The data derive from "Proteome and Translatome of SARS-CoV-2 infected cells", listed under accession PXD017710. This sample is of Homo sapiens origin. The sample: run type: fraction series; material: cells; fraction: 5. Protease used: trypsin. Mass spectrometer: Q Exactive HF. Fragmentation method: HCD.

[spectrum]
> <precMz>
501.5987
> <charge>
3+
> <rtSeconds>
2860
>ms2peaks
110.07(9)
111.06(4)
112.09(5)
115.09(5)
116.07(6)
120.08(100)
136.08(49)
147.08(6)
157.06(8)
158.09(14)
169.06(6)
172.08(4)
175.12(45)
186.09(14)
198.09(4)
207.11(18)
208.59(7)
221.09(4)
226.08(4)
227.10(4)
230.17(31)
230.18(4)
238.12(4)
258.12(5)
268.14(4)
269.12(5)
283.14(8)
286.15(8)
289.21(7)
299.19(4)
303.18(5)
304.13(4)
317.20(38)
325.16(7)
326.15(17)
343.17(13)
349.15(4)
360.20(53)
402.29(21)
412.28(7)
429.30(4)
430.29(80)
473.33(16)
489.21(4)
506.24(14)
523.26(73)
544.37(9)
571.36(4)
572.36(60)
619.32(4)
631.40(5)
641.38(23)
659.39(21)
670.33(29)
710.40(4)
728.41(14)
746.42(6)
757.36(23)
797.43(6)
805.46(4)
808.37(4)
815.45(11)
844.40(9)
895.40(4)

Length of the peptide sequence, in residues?
It has 12 residues.

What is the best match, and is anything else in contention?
{"(tmt)-SLAASSSFYGQR": 0.99}

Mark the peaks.
112.09 → imm R-NH3
120.08 → imm F
136.08 → imm Y
158.09 → y1-NH3+
175.12 → y1+
186.09 → internal GQ
221.09 → internal YG
230.17 → cleaved tag
286.15 → y2-NH3+
289.21 → a1+
303.18 → y2+
317.20 → b1+
343.17 → y3-NH3+
349.15 → internal YGQ
360.20 → y3+
402.29 → a2+
412.28 → b2-H2O+
430.29 → b2+
473.33 → a3+
506.24 → y4-NH3+
523.26 → y4+
544.37 → a4+
572.36 → b4+
631.40 → a5+
641.38 → b5-H2O+
659.39 → b5+
670.33 → y5+
728.41 → b6-H2O+
746.42 → b6+
757.36 → y6+
815.45 → b7-H2O+
844.40 → y7+

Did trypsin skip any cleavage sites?
It has none.

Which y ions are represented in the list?
y1, y2, y3, y4, y5, y6 and y7.

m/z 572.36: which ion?
m/z 572.36 corresponds to b4+, i.e. the first 4 residues (SLAA), charge 1+.

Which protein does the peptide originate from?
Mannosyl-oligosaccharide glucosidase (MOGS, Q13724), residues 730 to 741.